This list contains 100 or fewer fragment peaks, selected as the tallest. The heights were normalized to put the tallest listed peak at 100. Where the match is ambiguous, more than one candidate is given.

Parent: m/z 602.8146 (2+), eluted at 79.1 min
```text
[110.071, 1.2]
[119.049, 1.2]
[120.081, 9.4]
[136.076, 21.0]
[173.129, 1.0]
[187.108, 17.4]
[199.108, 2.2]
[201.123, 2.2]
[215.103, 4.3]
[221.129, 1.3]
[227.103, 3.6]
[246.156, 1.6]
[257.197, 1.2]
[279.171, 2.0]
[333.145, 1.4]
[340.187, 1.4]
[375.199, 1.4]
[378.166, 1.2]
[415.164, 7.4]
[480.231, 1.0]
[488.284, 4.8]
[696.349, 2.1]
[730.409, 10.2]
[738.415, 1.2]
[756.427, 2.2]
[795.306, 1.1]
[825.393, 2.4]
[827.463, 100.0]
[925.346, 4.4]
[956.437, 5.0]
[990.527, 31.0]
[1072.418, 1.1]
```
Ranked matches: {"DVYPEIIERA": "99%"}
Mods: none
Chemical formula: C54H85N13O18
Calculated monoisotopic mass: 1203.6136 Da
Precursor error: +0.9 ppm
Explained intensity: 81%
Backbone bonds with an ion: 6 of 9
Residues the ladder does not order: D1-V2, E5-I6, R9-A10
Peak annotations: 136.08 is immonium Y | 187.11 is a2+ | 199.11 is int(PE-CO) | 215.10 is b2+ | 227.10 is int(PE) | 246.16 is y2+ | 340.19 is int(PEI) | 375.20 is y3+ | 378.17 is b3+ | 488.28 is y4+ | 730.41 is y6+ | 738.42 is int(PEIIER) | 827.46 is y7+ | 990.53 is y8+

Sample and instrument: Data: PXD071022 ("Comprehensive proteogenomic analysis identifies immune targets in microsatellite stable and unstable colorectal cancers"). Sample organism: Homo sapiens. Experimental condition: material: primary tumor tissue (colon); clinical group: colorectal adenocarcinoma; extract: HLA class I peptides (W6/32 immunoprecipitation). There was no protease digestion in this experiment. Run on Orbitrap Ascend.